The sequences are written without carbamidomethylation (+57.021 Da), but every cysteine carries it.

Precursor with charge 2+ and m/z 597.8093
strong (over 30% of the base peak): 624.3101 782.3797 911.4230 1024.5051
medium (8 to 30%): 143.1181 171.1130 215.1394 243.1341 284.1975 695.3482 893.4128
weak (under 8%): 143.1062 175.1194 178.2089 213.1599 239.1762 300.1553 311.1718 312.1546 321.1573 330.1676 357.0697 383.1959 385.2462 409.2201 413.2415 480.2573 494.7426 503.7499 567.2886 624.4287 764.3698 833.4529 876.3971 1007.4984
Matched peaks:
mz,ion
175.12,y1
409.22,y3
480.26,y4
567.29,y5
624.31,y6
695.35,y7
782.38,y8
911.42,y9
1024.51,y10
171.11,b2
284.20,b3
413.24,b4
321.16,y2-NH3
764.37,y8-H2O
893.41,y9-H2O
503.75,y10-H2O 2+
143.12,a2
385.25,a4
213.16,internal-VL
215.14,internal-LE-CO
243.13,internal-LE
312.15,internal-LES-H2O
330.17,internal-LES
Proposed peptides: {"AVLESAGSAAYR": "99%"}
PTMs: none | Calculated monoisotopic mass: 1193.6041 Da | Intensity explained: 96% | Cleavages seen: 9 of 11 | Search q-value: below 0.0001 | Protein: Nuclear pore complex protein Nup98-Nup96 (LOC113508908, A0A7E5X573) | Species: Trichoplusia ni

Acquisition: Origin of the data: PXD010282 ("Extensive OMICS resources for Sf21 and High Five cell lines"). Organisms in this study: Spodoptera frugiperda and Trichoplusia ni. Digested with trypsin. The software merged each recognised isotope cluster into one peak at charge 1.